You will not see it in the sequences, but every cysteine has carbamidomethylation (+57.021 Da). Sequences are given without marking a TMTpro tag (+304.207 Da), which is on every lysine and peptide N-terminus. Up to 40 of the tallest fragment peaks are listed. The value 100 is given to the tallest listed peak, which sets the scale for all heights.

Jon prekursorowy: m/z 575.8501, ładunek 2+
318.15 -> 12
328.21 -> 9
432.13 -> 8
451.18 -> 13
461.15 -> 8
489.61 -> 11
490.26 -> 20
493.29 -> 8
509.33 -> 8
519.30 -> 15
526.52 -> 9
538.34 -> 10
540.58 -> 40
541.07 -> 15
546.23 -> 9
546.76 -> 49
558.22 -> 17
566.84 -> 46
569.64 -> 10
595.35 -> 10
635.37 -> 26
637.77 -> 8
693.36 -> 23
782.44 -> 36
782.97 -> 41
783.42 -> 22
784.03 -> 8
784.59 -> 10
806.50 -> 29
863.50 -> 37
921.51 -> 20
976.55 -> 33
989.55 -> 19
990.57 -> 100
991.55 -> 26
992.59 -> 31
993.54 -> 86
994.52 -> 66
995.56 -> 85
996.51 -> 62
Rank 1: GMSLLGIR
P(correct): 90%
Modifications: only the fixed ones
Bonds covered: 5 of 7
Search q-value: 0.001
Protein match: Arginine--tRNA ligase (argS, A0A291QCZ5)
Residues: 575-582
Organism: Streptomyces formicae
Precursor neutral mass: 1149.686 Da
Fragment ions: 493.29 = b2; 693.36 = b4; 806.50 = b5; 863.50 = b6; 976.55 = b7; 328.21 = y3-NH3; 566.84 = prec-H2O 2+

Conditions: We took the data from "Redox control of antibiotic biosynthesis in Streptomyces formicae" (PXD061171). Sample: Streptomyces formicae. Sample details: material: whole-cell biomass; medium: SFM agar; time: 5 days growth. The digesting enzyme was trypsin. The measurements used Orbitrap Eclipse as the mass spectrometer and CID for fragmentation. Fragment m/z values are accurate only to about 0.5.